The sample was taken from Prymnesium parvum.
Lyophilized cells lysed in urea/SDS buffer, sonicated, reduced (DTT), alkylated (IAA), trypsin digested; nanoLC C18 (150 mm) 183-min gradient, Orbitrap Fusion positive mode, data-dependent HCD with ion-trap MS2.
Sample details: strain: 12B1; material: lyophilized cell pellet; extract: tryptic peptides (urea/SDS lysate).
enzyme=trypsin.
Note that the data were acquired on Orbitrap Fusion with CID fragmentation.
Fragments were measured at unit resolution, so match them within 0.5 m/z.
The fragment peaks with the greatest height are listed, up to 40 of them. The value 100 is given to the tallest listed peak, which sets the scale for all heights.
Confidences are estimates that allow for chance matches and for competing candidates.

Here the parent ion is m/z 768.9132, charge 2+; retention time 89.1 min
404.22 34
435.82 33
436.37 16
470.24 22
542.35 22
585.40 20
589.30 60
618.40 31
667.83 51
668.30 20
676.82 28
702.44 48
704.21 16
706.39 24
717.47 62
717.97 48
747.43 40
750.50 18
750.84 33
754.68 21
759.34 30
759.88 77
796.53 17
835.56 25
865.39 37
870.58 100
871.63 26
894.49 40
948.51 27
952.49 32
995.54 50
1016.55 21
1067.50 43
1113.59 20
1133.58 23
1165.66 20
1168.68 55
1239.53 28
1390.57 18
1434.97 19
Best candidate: ALLATDSYINASLGK
Chance of being right: 99%
Mods: none; Formula: C68H113N17O23; Monoisotopic mass: 1535.8195 Da; Precursor mass error: -5.0 ppm; Source protein: AAA+ ATPase domain-containing protein (AB1Y20_001654, A0AB34KE80); Location: 3878-3892; Organism: Prymnesium parvum; Precursor neutral mass: 1535.812 Da
Identified fragments:
404.22 34 y4+
435.82 33 n/a
436.37 16 n/a
470.24 22 b5+
542.35 22 n/a
585.40 20 b6+
589.30 60 y6+
618.40 31 n/a
667.83 51 n/a
668.30 20 n/a
676.82 28 y13++
702.44 48 y7+
704.21 16 n/a
706.39 24 n/a
717.47 62 n/a
717.97 48 n/a
747.43 40 n/a
750.50 18 n/a
750.84 33 n/a
754.68 21 n/a
759.34 30 n/a
759.88 77 p-H2O++
796.53 17 n/a
835.56 25 n/a
865.39 37 y8+
870.58 100 n/a
871.63 26 n/a
894.49 40 n/a
948.51 27 b9+
952.49 32 y9+
995.54 50 n/a
1016.55 21 n/a
1067.50 43 y10+
1113.59 20 n/a
1133.58 23 b11+
1165.66 20 n/a
1168.68 55 y11+
1239.53 28 y12+
1390.57 18 b14+
1434.97 19 n/a